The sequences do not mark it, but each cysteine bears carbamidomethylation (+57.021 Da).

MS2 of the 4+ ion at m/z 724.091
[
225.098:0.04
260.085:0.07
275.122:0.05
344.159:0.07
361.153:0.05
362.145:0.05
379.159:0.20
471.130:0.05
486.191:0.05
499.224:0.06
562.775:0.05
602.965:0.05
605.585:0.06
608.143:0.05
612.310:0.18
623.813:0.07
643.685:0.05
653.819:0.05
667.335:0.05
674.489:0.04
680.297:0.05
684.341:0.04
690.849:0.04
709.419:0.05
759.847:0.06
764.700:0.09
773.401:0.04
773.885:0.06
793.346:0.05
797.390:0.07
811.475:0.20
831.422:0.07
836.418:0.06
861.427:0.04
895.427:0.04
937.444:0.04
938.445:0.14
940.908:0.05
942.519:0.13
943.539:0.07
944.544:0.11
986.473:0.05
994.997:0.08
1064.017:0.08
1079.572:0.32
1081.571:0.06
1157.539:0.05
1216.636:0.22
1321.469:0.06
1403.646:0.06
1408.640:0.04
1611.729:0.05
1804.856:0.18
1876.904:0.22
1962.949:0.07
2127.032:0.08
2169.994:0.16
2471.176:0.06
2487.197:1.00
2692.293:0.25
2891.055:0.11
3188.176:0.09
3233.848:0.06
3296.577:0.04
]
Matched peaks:
811.48 → y7
942.52 → y8
1079.57 → y9
1216.64 → y10
1804.86 → y15
938.45 → y16 2+
995.00 → y17 2+
797.39 → y20 3+
2487.20 → y21
1403.65 → y24 2+
260.09 → b3
986.47 → y17-NH3 2+
486.19 → b5-H2O
225.10 → internal SH
275.12 → internal HH
612.31 → internal PTYHL
Leading candidate: SDGFPTYHLACVVDDHHMSISHVLR - 0.90
PTMs: only the fixed ones; Elemental formula: C126H189N37O38S2; Theoretical neutral mass: 2892.3436 Da; Bonds covered: 11 of 24; Protein match: Nondiscriminating glutamyl-tRNA synthetase EARS2, mitochondrial (Ears2, Q9CXJ1); Residues: 222-246; Measured neutral mass: 2892.335 Da

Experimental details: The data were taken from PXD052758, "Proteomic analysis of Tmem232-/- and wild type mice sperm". Source species: Mus musculus. The sample: material: sperm from caudal epididymis; time: 8 weeks old; multiplexed genotypes: Tmem232 knockout and wild type. The protease used was trypsin. Instrument | timsTOF Pro. These are deconvoluted peaks, so an ion of higher charge, the precursor included, can appear at its 1+ m/z.